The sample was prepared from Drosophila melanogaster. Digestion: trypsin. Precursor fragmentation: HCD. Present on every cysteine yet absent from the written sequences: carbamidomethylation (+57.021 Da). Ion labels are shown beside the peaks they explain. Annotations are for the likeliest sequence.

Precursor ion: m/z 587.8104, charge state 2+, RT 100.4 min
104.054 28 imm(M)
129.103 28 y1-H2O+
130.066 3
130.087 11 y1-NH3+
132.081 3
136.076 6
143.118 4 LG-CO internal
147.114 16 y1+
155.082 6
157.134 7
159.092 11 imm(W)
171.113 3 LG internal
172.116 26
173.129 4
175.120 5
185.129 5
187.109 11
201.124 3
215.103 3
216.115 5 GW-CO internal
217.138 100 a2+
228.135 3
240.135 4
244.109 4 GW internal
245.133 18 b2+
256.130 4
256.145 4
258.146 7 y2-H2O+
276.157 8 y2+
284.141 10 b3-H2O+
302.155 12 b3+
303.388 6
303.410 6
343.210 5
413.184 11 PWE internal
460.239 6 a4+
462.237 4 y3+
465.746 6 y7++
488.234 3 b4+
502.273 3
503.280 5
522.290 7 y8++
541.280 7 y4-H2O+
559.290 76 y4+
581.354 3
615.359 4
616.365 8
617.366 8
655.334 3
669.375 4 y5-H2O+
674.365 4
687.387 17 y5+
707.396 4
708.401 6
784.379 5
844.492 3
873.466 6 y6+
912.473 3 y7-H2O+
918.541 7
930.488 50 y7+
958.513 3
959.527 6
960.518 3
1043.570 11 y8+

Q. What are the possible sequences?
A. MLGWKPWEK (99%)

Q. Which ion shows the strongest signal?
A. The ion a2+ gives the peak at m/z 217.138; it corresponds to the first 2 residues (ML), charge 1+, minus CO.

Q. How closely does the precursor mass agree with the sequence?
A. The mass error is +4.9 ppm, as the calculated m/z is 587.8075.

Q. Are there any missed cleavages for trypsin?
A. Missed cleavages: none.

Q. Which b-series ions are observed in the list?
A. b2, b3 and b4.